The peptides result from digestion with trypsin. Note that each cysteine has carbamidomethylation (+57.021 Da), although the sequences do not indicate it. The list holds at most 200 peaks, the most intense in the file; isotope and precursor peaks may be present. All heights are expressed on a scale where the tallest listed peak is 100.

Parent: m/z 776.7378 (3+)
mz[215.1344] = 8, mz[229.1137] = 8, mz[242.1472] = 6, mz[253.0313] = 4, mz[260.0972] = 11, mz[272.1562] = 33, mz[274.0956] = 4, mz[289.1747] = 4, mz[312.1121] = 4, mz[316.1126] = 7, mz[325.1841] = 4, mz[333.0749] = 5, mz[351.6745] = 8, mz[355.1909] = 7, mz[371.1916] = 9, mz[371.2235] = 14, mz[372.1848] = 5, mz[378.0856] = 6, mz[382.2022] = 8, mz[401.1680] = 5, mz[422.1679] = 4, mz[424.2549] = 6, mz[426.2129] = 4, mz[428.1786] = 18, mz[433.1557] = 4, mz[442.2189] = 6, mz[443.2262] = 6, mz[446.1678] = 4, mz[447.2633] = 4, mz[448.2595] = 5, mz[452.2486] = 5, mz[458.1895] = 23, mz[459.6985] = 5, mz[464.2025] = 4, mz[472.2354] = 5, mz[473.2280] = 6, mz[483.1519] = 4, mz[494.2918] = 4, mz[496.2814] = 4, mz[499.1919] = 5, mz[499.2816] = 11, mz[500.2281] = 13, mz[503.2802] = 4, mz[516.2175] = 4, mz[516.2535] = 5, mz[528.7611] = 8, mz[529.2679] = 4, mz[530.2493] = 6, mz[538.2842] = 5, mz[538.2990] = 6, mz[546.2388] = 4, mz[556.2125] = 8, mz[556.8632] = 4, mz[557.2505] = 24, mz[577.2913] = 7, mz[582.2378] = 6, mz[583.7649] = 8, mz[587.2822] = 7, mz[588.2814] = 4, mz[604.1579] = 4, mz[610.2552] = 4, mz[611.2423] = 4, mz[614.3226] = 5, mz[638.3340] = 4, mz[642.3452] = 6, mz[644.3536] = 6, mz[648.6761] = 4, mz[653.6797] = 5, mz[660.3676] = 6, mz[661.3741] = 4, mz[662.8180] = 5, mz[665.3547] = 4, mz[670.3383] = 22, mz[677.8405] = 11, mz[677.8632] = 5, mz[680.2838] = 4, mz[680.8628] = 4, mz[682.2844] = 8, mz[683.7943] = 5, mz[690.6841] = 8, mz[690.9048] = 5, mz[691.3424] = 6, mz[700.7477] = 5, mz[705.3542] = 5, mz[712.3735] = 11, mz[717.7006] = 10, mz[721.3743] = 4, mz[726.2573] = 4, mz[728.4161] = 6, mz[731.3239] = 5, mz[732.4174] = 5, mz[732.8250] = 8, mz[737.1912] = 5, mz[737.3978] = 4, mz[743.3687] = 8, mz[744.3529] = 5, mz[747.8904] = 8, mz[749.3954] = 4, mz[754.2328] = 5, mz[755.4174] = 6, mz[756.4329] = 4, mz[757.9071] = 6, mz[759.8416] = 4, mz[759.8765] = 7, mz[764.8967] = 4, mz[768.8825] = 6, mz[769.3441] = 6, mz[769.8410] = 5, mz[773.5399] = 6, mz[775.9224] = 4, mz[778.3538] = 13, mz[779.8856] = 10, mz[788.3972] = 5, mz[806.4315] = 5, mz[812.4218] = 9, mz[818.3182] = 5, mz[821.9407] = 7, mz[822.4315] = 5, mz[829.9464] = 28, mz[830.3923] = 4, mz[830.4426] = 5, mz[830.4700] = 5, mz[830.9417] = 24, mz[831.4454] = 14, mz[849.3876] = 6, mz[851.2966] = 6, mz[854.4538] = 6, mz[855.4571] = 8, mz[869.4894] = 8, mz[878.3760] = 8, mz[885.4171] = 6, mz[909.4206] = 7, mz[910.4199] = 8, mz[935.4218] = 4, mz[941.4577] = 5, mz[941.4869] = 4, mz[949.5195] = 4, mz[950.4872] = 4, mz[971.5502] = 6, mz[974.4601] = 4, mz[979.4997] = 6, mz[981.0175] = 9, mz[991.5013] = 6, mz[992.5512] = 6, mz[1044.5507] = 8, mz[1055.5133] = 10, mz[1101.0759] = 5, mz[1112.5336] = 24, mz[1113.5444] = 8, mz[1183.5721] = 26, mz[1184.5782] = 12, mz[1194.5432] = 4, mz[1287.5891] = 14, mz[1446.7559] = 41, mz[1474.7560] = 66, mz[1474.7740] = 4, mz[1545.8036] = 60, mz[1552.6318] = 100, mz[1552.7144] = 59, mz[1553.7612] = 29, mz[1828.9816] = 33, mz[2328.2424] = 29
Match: AAVEEGIIAGGGSAYIHASKEVAK [fairly confident]
PTMs: none | Calculated monoisotopic mass: 2327.2121 Da | Mass error: -8.8 ppm | Intensity explained: 26% | Backbone bonds with an ion: 12 of 23
Peak annotations: 242.1472 (b3) | 316.1126 (int(EEG)) | 371.1916 (b4) | 472.2354 (a5) | 500.2281 (b5) | 557.2505 (b6) | 642.3452 (a7) | 644.3536 (y6-NH3) | 670.3383 (b7) | 680.8628 (y13++) | 732.4174 (y7) | 764.8967 (y16-NH3++) | 829.9464 (y17++) | 830.4426 (y17++ isotope) | 854.4538 (b9) | 869.4894 (y8) | 950.4872 (b11-H2O) | 979.4997 (y20++) | 1112.5336 (b13) | 1113.5444 (b13 isotope) | 1183.5721 (b14) | 1184.5782 (b14 isotope) | 1474.7560 (y15) | 1545.8036 (y16) | 1828.9816 (y19)
Probably co-isolated: TVAVAGNEFYVNAAK, charge 2, m/z 777.40; its peaks: 272.1562 (b3) | 371.2235 (b4) | 499.2816 (b6) | 665.3547 (y6) | 812.4218 (y7) | 1055.5133 (y9)